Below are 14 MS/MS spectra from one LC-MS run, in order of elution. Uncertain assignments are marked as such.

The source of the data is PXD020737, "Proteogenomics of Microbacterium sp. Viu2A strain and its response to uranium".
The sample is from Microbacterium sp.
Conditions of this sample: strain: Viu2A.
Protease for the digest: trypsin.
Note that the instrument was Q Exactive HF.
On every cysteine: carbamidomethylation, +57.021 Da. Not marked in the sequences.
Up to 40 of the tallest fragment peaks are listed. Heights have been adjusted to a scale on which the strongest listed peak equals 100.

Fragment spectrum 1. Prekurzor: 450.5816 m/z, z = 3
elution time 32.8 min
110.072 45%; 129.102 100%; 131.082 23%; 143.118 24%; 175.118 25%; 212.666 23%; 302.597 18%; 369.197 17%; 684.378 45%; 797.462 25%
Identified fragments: 175.118: y1 +R, 369.197: y3 +GH, 684.378: y6 +TTL, 797.462: y7 +L, 131.082: a2, 110.072: Imm-H
Peptide: ASSGIHLTTLGHR (fairly confident)

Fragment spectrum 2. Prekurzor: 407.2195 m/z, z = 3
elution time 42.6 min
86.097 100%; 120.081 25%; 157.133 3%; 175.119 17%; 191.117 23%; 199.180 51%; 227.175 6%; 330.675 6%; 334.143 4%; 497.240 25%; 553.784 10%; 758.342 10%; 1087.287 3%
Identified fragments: 175.119: y1 +R, 330.675: y5++, 497.240: y8++ +AFD, 553.784: y9++ +I, 227.175: b2 +II, 758.342: y6-NH3, 199.180: a2, 86.097: Imm-L/I, 120.081: Imm-F
Peptide: IIAFDEEARR (fairly confident)

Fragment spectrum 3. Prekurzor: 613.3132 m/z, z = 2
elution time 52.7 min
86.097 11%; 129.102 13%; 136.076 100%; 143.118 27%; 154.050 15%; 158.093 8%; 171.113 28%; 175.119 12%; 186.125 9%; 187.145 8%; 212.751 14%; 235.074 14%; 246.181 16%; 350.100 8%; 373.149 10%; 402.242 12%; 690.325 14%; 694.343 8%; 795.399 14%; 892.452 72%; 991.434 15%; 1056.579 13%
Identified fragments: 175.119: y1 +R, 402.242: y4 +VGA, 694.343: y6 +YE, 795.399: y7 +T, 892.452: y8 +P, 171.113: b2 +VA, 158.093: y1-NH3, 143.118: a2, 136.076: Imm-Y
Peptide: VAYPTYEVGAR (confident)

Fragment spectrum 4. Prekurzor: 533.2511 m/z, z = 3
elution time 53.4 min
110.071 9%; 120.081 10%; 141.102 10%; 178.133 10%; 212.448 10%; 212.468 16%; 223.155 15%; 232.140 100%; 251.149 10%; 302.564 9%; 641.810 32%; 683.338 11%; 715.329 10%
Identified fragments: 232.140: y2 +GR, 641.810: y11++, 715.329: y12++ +M[+15.9949], 141.102: a2, 120.081: Imm-F
Peptide: APM[+15.9949]SYPFRDGLDGR (tentative)

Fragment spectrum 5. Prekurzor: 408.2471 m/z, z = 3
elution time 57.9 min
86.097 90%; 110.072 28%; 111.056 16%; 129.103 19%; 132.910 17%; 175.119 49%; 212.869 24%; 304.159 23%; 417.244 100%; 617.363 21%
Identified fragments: 175.119: y1 +R, 304.159: y2 +E, 417.244: y3 +L, 617.363: y5 +SL, 86.097: Imm-L/I, 110.072: Imm-H
Peptide: KLHLNSLLER (fairly confident)

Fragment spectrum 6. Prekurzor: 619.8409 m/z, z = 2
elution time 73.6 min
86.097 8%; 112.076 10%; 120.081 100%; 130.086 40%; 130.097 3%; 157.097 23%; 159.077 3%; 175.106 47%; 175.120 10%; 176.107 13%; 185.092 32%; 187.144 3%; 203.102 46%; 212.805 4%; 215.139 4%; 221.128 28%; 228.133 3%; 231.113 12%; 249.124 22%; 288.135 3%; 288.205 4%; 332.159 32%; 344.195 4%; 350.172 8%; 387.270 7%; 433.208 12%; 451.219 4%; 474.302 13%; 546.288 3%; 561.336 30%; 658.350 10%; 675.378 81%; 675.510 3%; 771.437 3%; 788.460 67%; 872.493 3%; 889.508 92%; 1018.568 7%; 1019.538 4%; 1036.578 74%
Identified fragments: 175.120: y1 +R, 288.205: y2 +L, 387.270: y3 +V, 474.302: y4 +S, 561.336: y5 +S, 675.378: y6 +N, 788.460: y7 +L, 889.508: y8 +T, 1036.578: y9 +F, 203.102: b2 +TT, 350.172: b3 +F, 451.219: b4 +T, 658.350: y6-NH3, 771.437: y7-NH3, 872.493: y8-NH3, 1018.568: y9-H2O, 1019.538: y9-NH3, 185.092: b2-H2O, 332.159: b3-H2O, 433.208: b4-H2O, 546.288: b5-H2O, 175.106: a2, 187.144: int. TL-CO, 215.139: int. TL, 221.128: int. TF-CO, 228.133: int. LN, 231.113: int. TF-H2O, 249.124: int. TF, 86.097: Imm-L/I, 120.081: Imm-F, 176.107: a2 M+1
Peptide: TTFTLNSSVLR (confident)

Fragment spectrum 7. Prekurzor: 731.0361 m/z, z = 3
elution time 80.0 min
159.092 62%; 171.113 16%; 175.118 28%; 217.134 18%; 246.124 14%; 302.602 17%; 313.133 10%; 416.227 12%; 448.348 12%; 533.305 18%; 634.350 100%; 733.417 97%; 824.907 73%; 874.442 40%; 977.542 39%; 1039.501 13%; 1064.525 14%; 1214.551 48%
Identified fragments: 175.118: y1 +R, 533.305: y5, 634.350: y6 +T, 733.417: y7 +V, 977.542: y9 +PF, 824.907: y16++, 874.442: y17++ +V, 1039.501: y20++ +GSW, 171.113: b2 +IG, 1214.551: b12, 159.092: Imm-W
Peptide: IGSWVGGDRDGNPFVTASVTR (fairly confident)

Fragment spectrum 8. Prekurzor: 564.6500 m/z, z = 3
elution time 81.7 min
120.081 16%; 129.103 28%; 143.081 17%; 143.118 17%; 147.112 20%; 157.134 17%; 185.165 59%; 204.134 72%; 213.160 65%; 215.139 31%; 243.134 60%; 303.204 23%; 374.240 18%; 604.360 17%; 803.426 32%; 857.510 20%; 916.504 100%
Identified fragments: 147.112: y1 +K, 204.134: y2 +G, 303.204: y3 +V, 374.240: y4 +A, 857.510: y9, 143.081: b2 +AA, 129.103: y1-H2O
Peptide: AAIEIAEHGVDVLAVGK (fairly confident)

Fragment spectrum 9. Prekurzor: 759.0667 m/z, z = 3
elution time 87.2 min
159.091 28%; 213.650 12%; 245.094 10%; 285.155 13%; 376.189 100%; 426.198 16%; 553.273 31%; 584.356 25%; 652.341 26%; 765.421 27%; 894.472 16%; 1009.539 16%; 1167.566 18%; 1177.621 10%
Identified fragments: 553.273: y4, 652.341: y5 +V, 765.421: y6 +L, 894.472: y7 +E, 1167.566: y9 +SW, 584.356: b5, 1009.539: b10, 1177.621: b12-H2O, 426.198: int. PAAAD, 159.091: Imm-W
Peptide: VRQTVPAAADVSWELVYQSR (fairly confident)

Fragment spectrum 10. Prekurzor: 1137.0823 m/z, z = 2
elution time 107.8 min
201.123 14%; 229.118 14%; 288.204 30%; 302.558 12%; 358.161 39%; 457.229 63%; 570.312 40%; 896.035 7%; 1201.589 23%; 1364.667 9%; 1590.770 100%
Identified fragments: 288.204: y2 +IR, 1364.667: y11, 1590.770: y13 +PE, 229.118: b2 +DI, 358.161: b3 +E, 457.229: b4 +V, 570.312: b5 +L, 201.123: a2
Peptide: DIEVLLPEYPTDDLEKDIR (fairly confident)

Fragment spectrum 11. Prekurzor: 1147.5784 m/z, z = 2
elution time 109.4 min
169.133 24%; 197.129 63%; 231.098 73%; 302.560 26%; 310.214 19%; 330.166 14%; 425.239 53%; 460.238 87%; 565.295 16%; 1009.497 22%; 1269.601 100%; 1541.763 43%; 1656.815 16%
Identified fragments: 460.238: y4, 1269.601: y11, 231.098: b2 +TE, 330.166: b3 +V, 169.133: int. VP-CO, 197.129: int. VP, 310.214: int. PVL, 425.239: int. EVPV
Peptide: TEVPVLDGTLPYYSDLAPSEK (fairly confident)

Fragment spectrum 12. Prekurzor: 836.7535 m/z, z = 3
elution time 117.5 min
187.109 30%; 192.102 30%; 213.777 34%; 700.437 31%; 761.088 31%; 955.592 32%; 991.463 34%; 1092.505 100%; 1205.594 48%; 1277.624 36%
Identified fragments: 991.463: y9, 1092.505: y10 +T, 1205.594: y11 +L, 187.109: b2 +VS
Peptide: VSADYIDLVQQALTASAAHEYSR (tentative)

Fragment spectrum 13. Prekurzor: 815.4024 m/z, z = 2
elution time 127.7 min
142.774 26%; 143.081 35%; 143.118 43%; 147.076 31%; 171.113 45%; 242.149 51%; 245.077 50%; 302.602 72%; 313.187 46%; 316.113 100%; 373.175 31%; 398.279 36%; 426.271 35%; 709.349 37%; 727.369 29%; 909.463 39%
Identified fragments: 147.076: y2 +AG, 171.113: b2 +GL, 242.149: b3 +A, 313.187: b4 +A, 426.271: b5 +L, 727.369: b8 +DDA, 709.349: b8-H2O, 909.463: b10-H2O, 143.118: a2, 398.279: a5, 143.081: int. AA, 245.077: int. DE, 316.113: int. ADE, 373.175: int. SVAD
Peptide: GLAALDDALSVADEAAAG (fairly confident)

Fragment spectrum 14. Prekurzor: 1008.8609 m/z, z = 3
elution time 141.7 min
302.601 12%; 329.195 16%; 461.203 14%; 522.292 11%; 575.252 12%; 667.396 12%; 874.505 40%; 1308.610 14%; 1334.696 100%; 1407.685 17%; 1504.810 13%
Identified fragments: 522.292: y4, 874.505: y8, 1334.696: y12, 1504.810: y14 +VA, 575.252: b5, 1308.610: b11, 1407.685: b12 +V, 461.203: int. PSFE
Peptide: M[+15.9949]AENLKDIFTEVIVAPSFEPAALEVFK (fairly confident)